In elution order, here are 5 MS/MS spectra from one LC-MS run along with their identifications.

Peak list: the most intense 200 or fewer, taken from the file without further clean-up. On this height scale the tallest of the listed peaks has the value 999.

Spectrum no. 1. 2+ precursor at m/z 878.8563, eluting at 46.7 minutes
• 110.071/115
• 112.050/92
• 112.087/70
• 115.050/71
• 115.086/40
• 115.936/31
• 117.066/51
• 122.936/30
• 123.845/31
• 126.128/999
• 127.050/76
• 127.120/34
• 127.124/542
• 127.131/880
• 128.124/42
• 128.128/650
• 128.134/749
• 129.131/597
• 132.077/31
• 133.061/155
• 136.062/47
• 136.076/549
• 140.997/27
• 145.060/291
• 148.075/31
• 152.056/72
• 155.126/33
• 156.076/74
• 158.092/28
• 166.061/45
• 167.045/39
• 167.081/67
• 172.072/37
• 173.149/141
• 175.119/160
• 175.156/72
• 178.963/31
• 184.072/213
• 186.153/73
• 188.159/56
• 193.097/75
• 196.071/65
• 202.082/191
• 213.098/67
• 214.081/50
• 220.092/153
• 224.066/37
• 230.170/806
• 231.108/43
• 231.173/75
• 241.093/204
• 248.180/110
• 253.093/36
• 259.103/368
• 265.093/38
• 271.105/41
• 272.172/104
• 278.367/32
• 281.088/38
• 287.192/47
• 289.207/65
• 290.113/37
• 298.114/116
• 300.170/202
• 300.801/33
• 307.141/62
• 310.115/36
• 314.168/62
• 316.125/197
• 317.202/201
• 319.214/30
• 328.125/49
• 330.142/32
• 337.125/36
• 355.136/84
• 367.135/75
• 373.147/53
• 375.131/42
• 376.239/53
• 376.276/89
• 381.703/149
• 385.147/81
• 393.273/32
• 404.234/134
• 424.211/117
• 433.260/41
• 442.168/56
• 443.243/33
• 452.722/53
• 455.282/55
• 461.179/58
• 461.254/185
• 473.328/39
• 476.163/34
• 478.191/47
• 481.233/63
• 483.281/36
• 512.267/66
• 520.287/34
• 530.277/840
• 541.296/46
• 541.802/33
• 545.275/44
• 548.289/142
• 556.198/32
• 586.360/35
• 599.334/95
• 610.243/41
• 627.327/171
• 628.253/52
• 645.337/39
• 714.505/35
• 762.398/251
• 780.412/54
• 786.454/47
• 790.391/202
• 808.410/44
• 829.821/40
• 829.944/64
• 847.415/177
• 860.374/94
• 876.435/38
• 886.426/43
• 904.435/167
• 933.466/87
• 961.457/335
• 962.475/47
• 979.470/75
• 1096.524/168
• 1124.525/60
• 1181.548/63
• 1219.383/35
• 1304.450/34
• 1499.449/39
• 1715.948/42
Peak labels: 133.061 [y(2) +GG], 220.092 [y(3) +S], 478.191 [y(7)], 317.202 [b(1) +[+229.1629]-S], 404.234 [b(2) +S], 461.254 [b(3) +G], 628.253 [b(4) +S[+79.9663]], 115.050 [y(2)-H2O], 202.082 [y(3)-H2O], 259.103 [y(4)-H2O], 316.125 [y(5)-H2O], 373.147 [y(6)-H2O], 443.243 [b(3)-H2O], 530.277 [b(4)-H3PO4], 610.243 [b(4)-H2O], 627.327 [b(5)-H3PO4], 790.391 [b(6)-H3PO4], 847.415 [b(7)-H3PO4], 904.435 [b(8)-H3PO4], 961.457 [b(9)-H3PO4], 1124.525 [b(10)-H3PO4], 1181.548 [b(11)-H3PO4], 289.207 [a(1)], 376.239 [a(2)], 433.260 [a(3)], 117.066 [internal SG-CO], 127.050 [internal SG-H2O], 145.060 [internal SG], 172.072 [internal GGG], 136.076 [immonium Y], 230.170 [cleaved tag], 126.128 [tag reporter], 127.120 [tag reporter], 127.124 [tag reporter], 127.131 [tag reporter], 128.124 [tag reporter], 128.128 [tag reporter], 128.134 [tag reporter], 129.131 [tag reporter], 231.173 [cleaved tag M+1]
Candidate: [+229.1629]-SSGS[+79.9663]PYGGGYGSGGGSGG, confident
Explained intensity: 63%
Bonds covered: 7 of 17
Protein: Heterogeneous nuclear ribonucleoprotein A3 (HNRNPA3, P51991)
Protein positions: 355-372
Species: Homo sapiens

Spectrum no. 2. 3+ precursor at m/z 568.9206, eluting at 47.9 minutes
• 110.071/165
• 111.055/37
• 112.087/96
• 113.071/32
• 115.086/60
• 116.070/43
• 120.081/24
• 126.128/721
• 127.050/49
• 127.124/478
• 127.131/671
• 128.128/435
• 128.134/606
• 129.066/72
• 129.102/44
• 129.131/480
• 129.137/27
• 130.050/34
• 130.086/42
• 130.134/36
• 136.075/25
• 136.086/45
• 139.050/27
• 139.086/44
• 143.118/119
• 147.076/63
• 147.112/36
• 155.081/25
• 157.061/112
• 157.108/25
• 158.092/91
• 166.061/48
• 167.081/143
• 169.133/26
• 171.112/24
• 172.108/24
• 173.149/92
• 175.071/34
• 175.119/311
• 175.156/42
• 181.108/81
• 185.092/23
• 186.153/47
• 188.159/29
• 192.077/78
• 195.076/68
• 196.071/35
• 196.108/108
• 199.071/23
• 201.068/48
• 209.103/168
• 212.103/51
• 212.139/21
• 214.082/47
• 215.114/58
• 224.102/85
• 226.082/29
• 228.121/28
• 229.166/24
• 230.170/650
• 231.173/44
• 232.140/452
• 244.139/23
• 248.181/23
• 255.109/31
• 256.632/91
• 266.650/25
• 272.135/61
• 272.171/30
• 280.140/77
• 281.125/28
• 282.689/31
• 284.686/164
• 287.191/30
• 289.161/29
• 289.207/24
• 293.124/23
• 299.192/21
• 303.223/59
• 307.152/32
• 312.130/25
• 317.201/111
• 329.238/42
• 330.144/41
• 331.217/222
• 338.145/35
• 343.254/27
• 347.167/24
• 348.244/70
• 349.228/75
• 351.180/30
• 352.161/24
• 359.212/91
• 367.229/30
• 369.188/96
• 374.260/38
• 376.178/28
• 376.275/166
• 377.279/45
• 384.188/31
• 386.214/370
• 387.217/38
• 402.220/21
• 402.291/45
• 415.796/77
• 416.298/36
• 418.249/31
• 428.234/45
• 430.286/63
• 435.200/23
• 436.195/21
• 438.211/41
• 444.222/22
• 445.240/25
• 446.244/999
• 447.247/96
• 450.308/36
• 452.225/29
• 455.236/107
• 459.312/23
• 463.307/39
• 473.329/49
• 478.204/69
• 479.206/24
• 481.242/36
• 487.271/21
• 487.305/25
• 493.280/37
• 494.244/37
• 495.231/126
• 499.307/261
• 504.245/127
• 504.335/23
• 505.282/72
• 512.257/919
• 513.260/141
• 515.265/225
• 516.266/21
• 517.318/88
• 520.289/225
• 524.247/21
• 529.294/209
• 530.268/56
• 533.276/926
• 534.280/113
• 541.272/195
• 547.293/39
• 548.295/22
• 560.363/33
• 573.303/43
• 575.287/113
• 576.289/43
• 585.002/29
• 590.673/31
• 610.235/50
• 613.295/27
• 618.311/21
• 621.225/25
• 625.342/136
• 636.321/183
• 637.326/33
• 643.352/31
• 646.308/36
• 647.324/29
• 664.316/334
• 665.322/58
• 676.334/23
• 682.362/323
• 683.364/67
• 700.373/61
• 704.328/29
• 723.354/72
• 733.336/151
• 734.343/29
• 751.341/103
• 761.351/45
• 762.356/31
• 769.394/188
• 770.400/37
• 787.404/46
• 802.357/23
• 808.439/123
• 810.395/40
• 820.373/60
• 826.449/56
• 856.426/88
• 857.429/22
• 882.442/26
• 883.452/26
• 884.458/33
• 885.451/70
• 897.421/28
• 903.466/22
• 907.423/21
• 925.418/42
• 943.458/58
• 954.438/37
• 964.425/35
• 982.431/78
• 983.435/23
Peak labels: 175.119 [y(1) +R], 289.161 [y(2) +N], 386.214 [y(3) +P], 530.268 [y(5) +GS], 643.352 [y(6) +L], 700.373 [y(7) +G], 787.404 [y(8) +S], 481.242 [y(10)++ +SS], 331.217 [b(1) +[+229.1629]-T], 446.244 [b(2) +N[+0.9840]], 157.108 [y(1)-H2O], 158.092 [y(1)-NH3], 272.135 [y(2)-NH3], 369.188 [y(3)-NH3], 455.236 [y(4)-H2O], 228.121 [y(4)-H2O++], 512.257 [y(5)-H2O], 256.632 [y(5)-H2O++], 625.342 [y(6)-H2O], 682.362 [y(7)-H2O], 769.394 [y(8)-H2O], 856.426 [y(9)-H2O], 943.458 [y(10)-H2O], 428.234 [b(2)-H2O], 515.265 [b(3)-H3PO4], 646.308 [b(4)-H3PO4], 733.336 [b(5)-H3PO4], 820.373 [b(6)-H3PO4], 964.425 [b(8)-H3PO4], 303.223 [a(1)], 418.249 [a(2)], 112.087 [immonium R-NH3], 230.170 [cleaved tag], 126.128 [tag reporter], 127.124 [tag reporter], 127.131 [tag reporter], 128.128 [tag reporter], 128.134 [tag reporter], 129.131 [tag reporter], 129.137 [tag reporter], 130.134 [tag reporter], 231.173 [cleaved tag M+1], 387.217 [y(3) M+1], 447.247 [b(2) M+1], 513.260 [y(5)-H2O M+1], 516.266 [b(3)-H3PO4 M+1], 683.364 [y(7)-H2O M+1], 734.343 [b(5)-H3PO4 M+1], 770.400 [y(8)-H2O M+1], 857.429 [y(9)-H2O M+1]
Candidate: [+229.1629]-TN[+0.9840]S[+79.9663]MSSSGLGSPNR, fairly confident
Explained intensity: 50%
Bonds covered: 10 of 13
Protein: CCR4-NOT transcription complex subunit 2 (CNOT2, Q9NZN8)
Protein positions: 155-168
Species: Homo sapiens

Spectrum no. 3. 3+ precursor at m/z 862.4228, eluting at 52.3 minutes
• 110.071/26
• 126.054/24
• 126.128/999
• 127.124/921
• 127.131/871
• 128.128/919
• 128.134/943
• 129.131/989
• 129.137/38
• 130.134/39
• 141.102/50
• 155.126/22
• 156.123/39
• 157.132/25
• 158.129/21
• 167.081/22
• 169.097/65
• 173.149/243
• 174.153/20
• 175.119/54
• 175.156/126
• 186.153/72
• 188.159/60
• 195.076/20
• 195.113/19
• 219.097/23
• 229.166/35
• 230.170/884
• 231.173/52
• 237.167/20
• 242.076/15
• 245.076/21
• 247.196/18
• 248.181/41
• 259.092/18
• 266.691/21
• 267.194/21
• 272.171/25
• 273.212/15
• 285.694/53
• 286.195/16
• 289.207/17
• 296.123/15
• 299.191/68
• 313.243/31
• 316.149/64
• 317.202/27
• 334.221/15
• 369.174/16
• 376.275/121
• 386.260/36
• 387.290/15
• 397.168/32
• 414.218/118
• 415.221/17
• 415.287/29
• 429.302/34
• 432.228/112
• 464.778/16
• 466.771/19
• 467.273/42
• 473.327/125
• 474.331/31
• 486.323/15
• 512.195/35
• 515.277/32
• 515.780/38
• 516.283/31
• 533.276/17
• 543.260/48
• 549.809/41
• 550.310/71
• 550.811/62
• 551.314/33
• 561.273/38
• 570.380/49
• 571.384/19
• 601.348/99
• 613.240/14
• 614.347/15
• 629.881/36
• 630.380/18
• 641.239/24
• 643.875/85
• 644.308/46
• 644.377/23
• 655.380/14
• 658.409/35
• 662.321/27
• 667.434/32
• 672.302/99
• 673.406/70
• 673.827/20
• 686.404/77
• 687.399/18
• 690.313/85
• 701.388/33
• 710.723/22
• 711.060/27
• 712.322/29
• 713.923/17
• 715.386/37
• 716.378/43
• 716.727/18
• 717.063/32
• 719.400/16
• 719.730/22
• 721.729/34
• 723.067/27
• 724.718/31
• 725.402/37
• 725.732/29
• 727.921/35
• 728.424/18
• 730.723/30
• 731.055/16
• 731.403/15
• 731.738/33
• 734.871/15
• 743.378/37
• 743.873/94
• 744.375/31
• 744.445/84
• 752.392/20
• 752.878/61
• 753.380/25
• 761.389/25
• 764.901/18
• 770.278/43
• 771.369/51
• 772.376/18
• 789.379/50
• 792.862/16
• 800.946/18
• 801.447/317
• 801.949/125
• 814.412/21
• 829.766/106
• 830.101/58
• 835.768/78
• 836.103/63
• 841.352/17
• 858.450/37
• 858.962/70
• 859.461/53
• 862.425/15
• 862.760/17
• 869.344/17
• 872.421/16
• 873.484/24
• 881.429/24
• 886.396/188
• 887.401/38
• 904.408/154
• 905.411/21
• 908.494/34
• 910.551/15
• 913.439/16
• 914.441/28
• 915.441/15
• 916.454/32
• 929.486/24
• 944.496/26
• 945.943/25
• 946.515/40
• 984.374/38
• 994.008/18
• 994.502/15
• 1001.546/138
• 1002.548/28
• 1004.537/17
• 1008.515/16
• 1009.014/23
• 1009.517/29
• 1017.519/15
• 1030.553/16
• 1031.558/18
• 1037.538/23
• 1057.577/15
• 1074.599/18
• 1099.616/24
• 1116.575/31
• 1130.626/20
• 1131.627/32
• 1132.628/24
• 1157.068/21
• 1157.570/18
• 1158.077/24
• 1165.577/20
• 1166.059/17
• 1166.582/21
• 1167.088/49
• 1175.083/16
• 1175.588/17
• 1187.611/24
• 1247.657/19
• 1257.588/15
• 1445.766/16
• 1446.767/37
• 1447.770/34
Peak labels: 219.097 [y(2) +AE], 316.149 [y(3) +P], 673.406 [y(4) +K[+229.1629]], 744.445 [y(5) +A], 873.484 [y(6) +E], 1001.546 [y(8) +GA], 1116.575 [y(9) +D], 1187.611 [y(10) +A], 801.447 [y(12)++ +GK[+229.1629]], 858.962 [y(13)++ +D], 908.494 [y(14)++ +V], 1037.538 [y(16)++ +EE], 397.168 [b(1) +[+229.1629]-S[+79.9663]], 512.195 [b(2) +D], 641.239 [b(3) +E], 770.278 [b(4) +E], 869.344 [b(5) +V], 984.374 [b(6) +D], 792.862 [b(10)++], 414.218 [b(2)-H3PO4], 543.260 [b(3)-H3PO4], 672.302 [b(4)-H3PO4], 771.369 [b(5)-H3PO4], 886.396 [b(6)-H3PO4], 743.873 [b(10)-H3PO4++], 872.421 [b(13)-H3PO4++], 1175.083 [b(16)-H2O++], 369.174 [a(1)], 613.240 [a(3)], 841.352 [a(5)], 829.766 [p-H3PO4+++], 862.425 [p+++], 486.323 [internal GK[+229.1629]A], 601.348 [internal DGK[+229.1629]A], 230.170 [cleaved tag], 126.128 [tag reporter], 127.124 [tag reporter], 127.131 [tag reporter], 128.128 [tag reporter], 128.134 [tag reporter], 129.131 [tag reporter], 129.137 [tag reporter], 130.134 [tag reporter], 231.173 [cleaved tag M+1], 415.221 [b(2)-H3PO4 M+1], 744.375 [b(10)-H3PO4++ M+1], 772.376 [b(5)-H3PO4 M+1], 801.949 [y(12)++ M+1], 830.101 [p-H3PO4+++ M+1], 859.461 [y(13)++ M+1], 862.760 [p+++ M+1], 887.401 [b(6)-H3PO4 M+1], 1002.548 [y(8) M+1], 1175.588 [b(16)-H2O++ M+1]
Candidate: [+229.1629]-S[+79.9663]DEEVDGK[+229.1629]ADGAEAK[+229.1629]PAE, confident
Explained intensity: 64%
Bonds covered: 14 of 17
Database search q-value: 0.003
Protein: Myosin-9 (MYH9, P35579)
Protein positions: 1943-1960
Species: Homo sapiens

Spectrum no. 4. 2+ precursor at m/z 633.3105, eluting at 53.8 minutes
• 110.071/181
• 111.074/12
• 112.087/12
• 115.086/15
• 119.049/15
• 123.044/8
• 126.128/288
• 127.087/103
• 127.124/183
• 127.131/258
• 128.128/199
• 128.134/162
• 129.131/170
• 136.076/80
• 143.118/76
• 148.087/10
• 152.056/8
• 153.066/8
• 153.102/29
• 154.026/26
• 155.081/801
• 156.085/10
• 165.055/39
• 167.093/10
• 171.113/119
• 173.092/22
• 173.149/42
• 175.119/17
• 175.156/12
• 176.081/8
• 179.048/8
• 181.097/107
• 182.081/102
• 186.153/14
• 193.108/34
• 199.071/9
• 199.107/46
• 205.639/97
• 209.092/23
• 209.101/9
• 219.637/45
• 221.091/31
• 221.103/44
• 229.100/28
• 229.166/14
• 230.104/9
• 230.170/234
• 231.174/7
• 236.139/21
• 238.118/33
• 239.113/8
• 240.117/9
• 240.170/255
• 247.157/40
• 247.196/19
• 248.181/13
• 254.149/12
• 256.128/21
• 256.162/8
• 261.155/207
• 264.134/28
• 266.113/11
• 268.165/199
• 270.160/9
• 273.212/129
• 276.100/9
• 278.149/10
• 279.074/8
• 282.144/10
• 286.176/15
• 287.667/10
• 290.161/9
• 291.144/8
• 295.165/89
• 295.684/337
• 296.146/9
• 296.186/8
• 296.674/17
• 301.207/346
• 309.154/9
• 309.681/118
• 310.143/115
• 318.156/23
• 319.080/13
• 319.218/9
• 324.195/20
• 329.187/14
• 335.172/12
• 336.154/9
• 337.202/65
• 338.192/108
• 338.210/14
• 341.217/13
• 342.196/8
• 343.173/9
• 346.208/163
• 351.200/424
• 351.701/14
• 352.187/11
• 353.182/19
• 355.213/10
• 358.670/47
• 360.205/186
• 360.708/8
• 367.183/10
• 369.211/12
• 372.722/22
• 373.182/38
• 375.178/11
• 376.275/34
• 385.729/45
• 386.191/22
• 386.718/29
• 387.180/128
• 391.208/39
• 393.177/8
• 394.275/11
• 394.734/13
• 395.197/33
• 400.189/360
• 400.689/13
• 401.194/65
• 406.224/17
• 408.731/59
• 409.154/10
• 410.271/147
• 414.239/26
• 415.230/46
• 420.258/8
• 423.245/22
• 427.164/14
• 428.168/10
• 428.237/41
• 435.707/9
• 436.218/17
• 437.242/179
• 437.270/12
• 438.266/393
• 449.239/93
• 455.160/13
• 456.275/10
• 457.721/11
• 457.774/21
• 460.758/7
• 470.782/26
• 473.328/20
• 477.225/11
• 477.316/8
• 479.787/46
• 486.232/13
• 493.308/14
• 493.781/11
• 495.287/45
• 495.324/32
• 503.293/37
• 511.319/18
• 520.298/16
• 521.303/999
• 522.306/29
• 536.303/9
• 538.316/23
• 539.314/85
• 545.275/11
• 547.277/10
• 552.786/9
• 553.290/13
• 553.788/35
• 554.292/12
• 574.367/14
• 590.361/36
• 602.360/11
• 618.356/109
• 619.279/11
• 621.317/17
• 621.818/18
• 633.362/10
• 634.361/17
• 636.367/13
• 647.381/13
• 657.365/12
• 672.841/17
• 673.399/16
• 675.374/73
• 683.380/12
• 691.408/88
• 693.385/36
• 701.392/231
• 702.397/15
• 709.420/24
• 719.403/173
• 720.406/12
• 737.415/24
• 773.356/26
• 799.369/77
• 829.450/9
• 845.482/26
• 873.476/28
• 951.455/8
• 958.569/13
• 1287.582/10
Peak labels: 182.081 [y(1) +Y], 295.165 [y(2) +I], 352.187 [y(3) +G], 449.239 [y(4) +P], 301.207 [b(1) +[+229.1629]-A], 438.266 [b(2) +H], 619.279 [b(3) +T[+79.9663]], 358.670 [b(4)++ +P], 457.721 [b(6)++ +TP], 486.232 [b(7)++ +G], 420.258 [b(2)-H2O], 521.303 [b(3)-H3PO4], 618.356 [b(4)-H3PO4], 309.681 [b(4)-H3PO4++], 719.403 [b(5)-H3PO4], 799.369 [b(5)-H2O], 360.205 [b(5)-H3PO4++], 400.189 [b(5)-H2O++], 408.731 [b(6)-H3PO4++], 873.476 [b(7)-H3PO4], 437.242 [b(7)-H3PO4++], 477.225 [b(7)-H2O++], 493.781 [b(8)-H3PO4++], 273.212 [a(1)], 410.271 [a(2)], 127.087 [internal PG-CO], 143.118 [internal GI-CO], 155.081 [internal PG], 171.113 [internal GI], 181.097 [internal PT-H2O], 199.107 [internal PT], 238.118 [internal TPG-H2O], 256.128 [internal TPG], 268.165 [internal PGI], 279.074 [internal T[+79.9663]P], 319.080 [internal HT[+79.9663]], 353.182 [internal PTPG], 369.211 [internal TPGI], 110.071 [immonium H], 136.076 [immonium Y], 230.170 [cleaved tag], 126.128 [tag reporter], 127.124 [tag reporter], 127.131 [tag reporter], 128.128 [tag reporter], 128.134 [tag reporter], 129.131 [tag reporter], 111.074 [immonium H M+1], 156.085 [internal PG M+1], 231.174 [cleaved tag M+1], 360.708 [b(5)-H3PO4++ M+1], 400.689 [b(5)-H2O++ M+1], 522.306 [b(3)-H3PO4 M+1], 720.406 [b(5)-H3PO4 M+1]
Candidate: [+229.1629]-AHT[+79.9663]PTPGIY, fairly confident
Explained intensity: 60%
Bonds covered: 8 of 8
Protein: Transformer-2 protein homolog alpha (TRA2A, Q13595)
Protein positions: 200-208
Species: Homo sapiens

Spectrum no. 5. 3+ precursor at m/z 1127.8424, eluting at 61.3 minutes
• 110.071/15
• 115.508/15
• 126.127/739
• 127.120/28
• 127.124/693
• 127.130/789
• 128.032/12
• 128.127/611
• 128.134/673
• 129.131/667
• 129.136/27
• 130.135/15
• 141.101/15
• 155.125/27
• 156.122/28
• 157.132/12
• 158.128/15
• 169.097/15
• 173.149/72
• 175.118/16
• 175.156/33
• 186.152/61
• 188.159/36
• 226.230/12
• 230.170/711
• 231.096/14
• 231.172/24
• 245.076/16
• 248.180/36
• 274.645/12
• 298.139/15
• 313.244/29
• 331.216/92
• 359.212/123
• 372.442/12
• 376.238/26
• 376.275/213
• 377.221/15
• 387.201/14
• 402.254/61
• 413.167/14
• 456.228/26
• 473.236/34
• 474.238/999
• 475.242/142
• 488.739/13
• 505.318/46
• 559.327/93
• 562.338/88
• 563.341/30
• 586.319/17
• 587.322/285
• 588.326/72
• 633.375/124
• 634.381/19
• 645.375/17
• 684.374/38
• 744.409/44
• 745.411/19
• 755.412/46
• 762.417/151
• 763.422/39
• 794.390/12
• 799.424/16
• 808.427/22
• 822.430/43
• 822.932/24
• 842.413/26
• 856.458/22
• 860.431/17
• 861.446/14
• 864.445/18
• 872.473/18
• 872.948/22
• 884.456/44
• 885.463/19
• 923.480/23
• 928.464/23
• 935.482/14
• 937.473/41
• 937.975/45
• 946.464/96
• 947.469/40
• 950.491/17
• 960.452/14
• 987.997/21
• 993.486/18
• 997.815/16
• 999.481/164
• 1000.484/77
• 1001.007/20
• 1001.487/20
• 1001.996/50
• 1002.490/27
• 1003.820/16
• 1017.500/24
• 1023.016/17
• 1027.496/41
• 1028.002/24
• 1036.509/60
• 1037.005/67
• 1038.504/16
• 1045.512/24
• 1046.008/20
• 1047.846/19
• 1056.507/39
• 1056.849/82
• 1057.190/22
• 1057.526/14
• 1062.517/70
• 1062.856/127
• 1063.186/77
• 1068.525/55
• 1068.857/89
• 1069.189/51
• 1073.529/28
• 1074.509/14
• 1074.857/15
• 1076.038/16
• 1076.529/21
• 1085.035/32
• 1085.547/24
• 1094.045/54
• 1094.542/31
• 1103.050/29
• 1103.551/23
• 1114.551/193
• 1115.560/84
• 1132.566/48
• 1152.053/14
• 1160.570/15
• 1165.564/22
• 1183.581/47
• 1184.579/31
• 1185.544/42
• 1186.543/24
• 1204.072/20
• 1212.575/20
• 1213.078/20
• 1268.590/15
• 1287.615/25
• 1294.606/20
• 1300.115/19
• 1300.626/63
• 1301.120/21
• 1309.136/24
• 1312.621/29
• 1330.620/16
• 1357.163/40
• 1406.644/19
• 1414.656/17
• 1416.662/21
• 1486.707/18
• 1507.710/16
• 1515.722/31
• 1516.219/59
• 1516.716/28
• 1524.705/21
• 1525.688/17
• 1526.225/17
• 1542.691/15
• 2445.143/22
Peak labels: 376.275 [y(1) +K[+229.1629]], 505.318 [y(2) +E], 562.338 [y(3) +G], 633.375 [y(4) +A], 762.417 [y(5) +E], 359.212 [b(1) +[+229.1629]-E], 474.238 [b(2) +D], 587.322 [b(3) +L], 684.374 [b(4) +P], 755.412 [b(5) +A], 884.456 [b(6) +E], 999.481 [b(7) +N[+0.9840]], 1056.507 [b(8) +G], 1185.544 [b(9) +E], 822.430 [b(11)++ +TK[+229.1629]], 872.948 [b(12)++ +T], 937.473 [b(13)++ +E], 1001.996 [b(14)++ +E], 744.409 [y(5)-H2O], 946.464 [y(7)-H3PO4], 1017.500 [y(8)-H3PO4], 1114.551 [y(9)-H3PO4], 456.228 [b(2)-H2O], 1268.590 [b(10)-H2O], 864.445 [b(12)-NH3++], 928.464 [b(13)-H2O++], 993.486 [b(14)-NH3++], 1036.509 [b(15)-H3PO4++], 1085.035 [b(16)-H3PO4++], 331.216 [a(1)], 559.327 [a(3)], 856.458 [a(6)], 141.101 [internal PA-CO], 169.097 [internal PA], 231.096 [internal ET], 245.076 [internal EN[+0.9840]], 298.139 [internal PAE], 413.167 [internal PAEN[+0.9840]], 645.375 [internal GETK[+229.1629]], 230.170 [cleaved tag], 126.127 [tag reporter], 127.120 [tag reporter], 127.124 [tag reporter], 127.130 [tag reporter], 128.127 [tag reporter], 128.134 [tag reporter], 129.131 [tag reporter], 129.136 [tag reporter], 130.135 [tag reporter], 231.172 [cleaved tag M+1], 475.242 [b(2) M+1], 563.341 [y(3) M+1], 588.326 [b(3) M+1], 634.381 [y(4) M+1], 745.411 [y(5)-H2O M+1], 763.422 [y(5) M+1], 822.932 [b(11)++ M+1], 885.463 [b(6) M+1], 937.975 [b(13)++ M+1], 947.469 [y(7)-H3PO4 M+1], 1000.484 [b(7) M+1], 1001.487 [b(7) M+2], 1002.490 [b(14)++ M+1], 1037.005 [b(15)-H3PO4++ M+1], 1115.560 [y(9)-H3PO4 M+1], 1186.543 [b(9) M+1]
Candidate: [+229.1629]-EDLPAEN[+0.9840]GETK[+229.1629]TEES[+79.9663]PAS[+79.9663]DEAGEK[+229.1629], fairly confident
Explained intensity: 77%
Bonds covered: 18 of 23
Protein: Non-histone chromosomal protein HMG-14 (HMGN1, P05114)
Protein positions: 72-95
Species: Homo sapiens

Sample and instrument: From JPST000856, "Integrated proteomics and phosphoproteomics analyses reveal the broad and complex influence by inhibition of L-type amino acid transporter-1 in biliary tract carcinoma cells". The sample analysed here came from Homo sapiens. The sample: strain: HuCCT1; material: biliary tract cancer cells; extract: IMAC phosphopeptide enrichment. The digesting enzyme was trypsin. The instrument in this experiment was Q Exactive.